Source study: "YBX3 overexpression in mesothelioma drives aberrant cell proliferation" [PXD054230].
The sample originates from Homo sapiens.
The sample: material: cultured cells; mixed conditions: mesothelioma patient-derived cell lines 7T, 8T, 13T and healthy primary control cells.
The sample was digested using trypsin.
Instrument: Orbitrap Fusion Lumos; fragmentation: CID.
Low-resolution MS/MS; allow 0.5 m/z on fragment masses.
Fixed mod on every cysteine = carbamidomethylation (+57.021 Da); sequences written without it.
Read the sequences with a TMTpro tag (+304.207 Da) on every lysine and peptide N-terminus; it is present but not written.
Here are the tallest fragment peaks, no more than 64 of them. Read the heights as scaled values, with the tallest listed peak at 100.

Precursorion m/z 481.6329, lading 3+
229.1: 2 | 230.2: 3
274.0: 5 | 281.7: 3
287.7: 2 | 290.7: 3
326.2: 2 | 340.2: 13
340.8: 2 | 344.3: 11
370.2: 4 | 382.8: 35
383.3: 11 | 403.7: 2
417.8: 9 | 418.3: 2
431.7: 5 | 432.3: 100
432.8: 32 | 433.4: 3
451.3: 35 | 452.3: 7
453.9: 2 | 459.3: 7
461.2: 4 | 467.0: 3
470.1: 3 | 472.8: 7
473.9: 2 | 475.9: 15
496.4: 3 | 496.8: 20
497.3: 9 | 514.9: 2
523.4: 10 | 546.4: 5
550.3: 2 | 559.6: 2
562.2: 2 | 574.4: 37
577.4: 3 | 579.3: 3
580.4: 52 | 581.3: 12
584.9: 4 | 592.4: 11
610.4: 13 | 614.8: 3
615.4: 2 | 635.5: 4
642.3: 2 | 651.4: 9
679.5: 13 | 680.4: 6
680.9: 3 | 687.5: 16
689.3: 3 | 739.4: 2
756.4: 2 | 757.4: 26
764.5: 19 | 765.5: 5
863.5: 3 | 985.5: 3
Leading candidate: AQFLVEK, probability 75%
Peak assignments:
229.1: 2 [?] | 230.2: 3 [?]
274.0: 5 [?] | 281.7: 3 [?]
287.7: 2 [?] | 290.7: 3 [y2^2+]
326.2: 2 [?] | 340.2: 13 [y3^2+]
340.8: 2 [?] | 344.3: 11 [?]
370.2: 4 [?] | 382.8: 35 [b4^2+]
383.3: 11 [?] | 403.7: 2 [?]
417.8: 9 [?] | 418.3: 2 [?]
431.7: 5 [?] | 432.3: 100 [b5^2+]
432.8: 32 [?] | 433.4: 3 [?]
451.3: 35 [y1] | 452.3: 7 [y1 isotope]
453.9: 2 [?] | 459.3: 7 [?]
461.2: 4 [?] | 467.0: 3 [?]
470.1: 3 [?] | 472.8: 7 [?]
473.9: 2 [?] | 475.9: 15 [precursor-18^3+]
496.4: 3 [?] | 496.8: 20 [b6^2+]
497.3: 9 [?] | 514.9: 2 [?]
523.4: 10 [?] | 546.4: 5 [?]
550.3: 2 [?] | 559.6: 2 [?]
562.2: 2 [?] | 574.4: 37 [?]
577.4: 3 [?] | 579.3: 3 [?]
580.4: 52 [y2] | 581.3: 12 [y2 isotope]
584.9: 4 [?] | 592.4: 11 [?]
610.4: 13 [?] | 614.8: 3 [?]
615.4: 2 [?] | 635.5: 4 [?]
642.3: 2 [?] | 651.4: 9 [b3]
679.5: 13 [y3] | 680.4: 6 [y3 isotope]
680.9: 3 [?] | 687.5: 16 [?]
689.3: 3 [?] | 739.4: 2 [?]
756.4: 2 [?] | 757.4: 26 [?]
764.5: 19 [b4] | 765.5: 5 [b4 isotope]
863.5: 3 [b5] | 985.5: 3 [?]